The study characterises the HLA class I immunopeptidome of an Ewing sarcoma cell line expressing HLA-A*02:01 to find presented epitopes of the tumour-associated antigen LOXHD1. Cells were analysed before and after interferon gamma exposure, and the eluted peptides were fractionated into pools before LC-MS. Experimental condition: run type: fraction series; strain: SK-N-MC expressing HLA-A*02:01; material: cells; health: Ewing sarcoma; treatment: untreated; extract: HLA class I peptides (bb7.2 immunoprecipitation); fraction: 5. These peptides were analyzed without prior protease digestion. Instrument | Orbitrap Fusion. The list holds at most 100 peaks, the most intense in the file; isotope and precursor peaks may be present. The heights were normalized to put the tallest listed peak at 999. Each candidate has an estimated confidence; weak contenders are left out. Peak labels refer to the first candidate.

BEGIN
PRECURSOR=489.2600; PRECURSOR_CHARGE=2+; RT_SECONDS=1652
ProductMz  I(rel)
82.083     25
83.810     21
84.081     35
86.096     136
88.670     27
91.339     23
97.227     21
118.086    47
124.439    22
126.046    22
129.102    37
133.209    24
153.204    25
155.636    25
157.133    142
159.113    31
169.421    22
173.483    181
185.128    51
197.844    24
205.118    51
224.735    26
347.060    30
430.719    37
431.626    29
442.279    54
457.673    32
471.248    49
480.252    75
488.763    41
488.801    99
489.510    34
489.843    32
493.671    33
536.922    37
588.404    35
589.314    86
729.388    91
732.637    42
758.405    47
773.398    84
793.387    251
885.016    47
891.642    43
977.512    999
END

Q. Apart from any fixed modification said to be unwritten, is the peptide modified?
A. Yes, list oxidation on M5.

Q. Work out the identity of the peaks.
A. 977.512 is precursor+ | 793.387 is y7+ | 157.133 is a2+ | 86.096 is immonium L/I | 729.388 is y7-CH4SO+ | 589.314 is b5+ | 773.398 is b7+ | 480.252 is precursor-H2O++ | 442.279 is b4+ | 205.118 is y2+ | 185.128 is b2+ | 118.086 is y1+ | 430.719 is b8++

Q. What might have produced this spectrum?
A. ALTRM(+15.99)PSSV - 99%

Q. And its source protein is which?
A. Cytoplasmic dynein 2 intermediate chain 2 (DYNC2I2, Q96EX3), residues 370 to 378.

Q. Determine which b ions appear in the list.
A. b2, b4, b5, b7 and b8.